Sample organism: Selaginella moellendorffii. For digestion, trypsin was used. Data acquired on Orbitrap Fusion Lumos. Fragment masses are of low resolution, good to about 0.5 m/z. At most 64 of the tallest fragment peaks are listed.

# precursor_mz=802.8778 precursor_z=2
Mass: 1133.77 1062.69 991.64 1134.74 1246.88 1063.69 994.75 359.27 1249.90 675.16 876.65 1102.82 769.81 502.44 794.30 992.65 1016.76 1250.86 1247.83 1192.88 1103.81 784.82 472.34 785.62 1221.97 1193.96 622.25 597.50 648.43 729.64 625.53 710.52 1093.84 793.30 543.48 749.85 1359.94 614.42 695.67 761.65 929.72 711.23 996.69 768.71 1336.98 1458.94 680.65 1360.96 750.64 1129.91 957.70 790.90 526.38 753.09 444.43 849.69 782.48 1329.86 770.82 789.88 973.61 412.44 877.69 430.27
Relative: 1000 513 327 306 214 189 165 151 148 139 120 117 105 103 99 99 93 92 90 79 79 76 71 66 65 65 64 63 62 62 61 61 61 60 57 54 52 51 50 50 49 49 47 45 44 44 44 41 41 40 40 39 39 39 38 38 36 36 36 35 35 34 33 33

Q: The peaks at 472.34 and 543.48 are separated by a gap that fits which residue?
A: The match is alanine (A): gap 71.14, residue mass 71.04.

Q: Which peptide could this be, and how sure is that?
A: MNLIAADDLDDAAEK (secure, 99%)

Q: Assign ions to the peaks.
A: {"b3": 359.27, "a4": 444.43, "b4": 472.34, "b5-17": 526.38, "b5": 543.48, "b6-17": 597.50, "b6": 614.42, "y6": 648.43, "y13(2+)": 680.65, "b7": 729.64, "y7": 761.65, "precursor-18(2+)": 794.30, "y8": 876.65, "y8 13C": 877.69, "a9": 929.72, "b9": 957.70, "y9-18": 973.61, "y9": 991.64, "y9 13C": 992.65, "y10": 1062.69, "y10 13C": 1063.69, "y11": 1133.77, "y11 13C": 1134.74, "y12": 1246.88, "y12 13C": 1247.83, "b13": 1329.86, "y13": 1359.94, "y13 13C": 1360.96, "b14": 1458.94}

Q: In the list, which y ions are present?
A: y6, y7, y8, y9, y10, y11, y12 and y13.

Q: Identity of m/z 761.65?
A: m/z: 761.65 | Ion: y7 | Description: the last 7 residues (LDDAAEK), charge 1+

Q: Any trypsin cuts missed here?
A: No, none.

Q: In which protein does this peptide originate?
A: Succinate--CoA ligase [ADP-forming] subunit beta, mitochondrial (SELMODRAFT_122224, D8SPX2), residues 412 to 426; the same sequence is also encoded elsewhere (other genes: 1).